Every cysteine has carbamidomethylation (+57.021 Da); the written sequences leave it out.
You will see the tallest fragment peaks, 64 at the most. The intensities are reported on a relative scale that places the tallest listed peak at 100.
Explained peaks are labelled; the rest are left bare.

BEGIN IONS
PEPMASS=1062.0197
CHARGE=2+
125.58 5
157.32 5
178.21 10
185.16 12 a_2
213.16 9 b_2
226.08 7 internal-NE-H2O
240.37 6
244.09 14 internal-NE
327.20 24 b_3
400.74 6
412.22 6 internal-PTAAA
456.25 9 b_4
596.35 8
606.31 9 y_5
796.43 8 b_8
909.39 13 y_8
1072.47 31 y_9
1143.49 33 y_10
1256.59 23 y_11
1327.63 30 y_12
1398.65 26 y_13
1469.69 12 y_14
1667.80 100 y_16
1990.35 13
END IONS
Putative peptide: VINEPTAAALAYGMDKTDDK (0.99)
Elemental formula: C91H147N23O33S
Error: -0.2 ppm
Cleavages seen: 11 of 19
Precursor neutral mass: 2122.025 Da
Residues whose order the peaks leave open: V1-I2, P5-T6, G13-D15, K16-K20

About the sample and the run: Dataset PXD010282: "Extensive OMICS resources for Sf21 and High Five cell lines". Species listed for the study: Spodoptera frugiperda and Trichoplusia ni. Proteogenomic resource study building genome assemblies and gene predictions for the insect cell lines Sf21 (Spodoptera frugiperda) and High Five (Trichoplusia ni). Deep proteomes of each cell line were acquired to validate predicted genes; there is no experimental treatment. Sample conditions: strain: High Five; material: cells; extract: tryptic peptides, high pH reversed-phase prefractionated; method: MaxQuant Andromeda peak list, HCD FTMS. Proteins were cut into peptides with trypsin. The software merged each recognised isotope cluster into one peak at charge 1.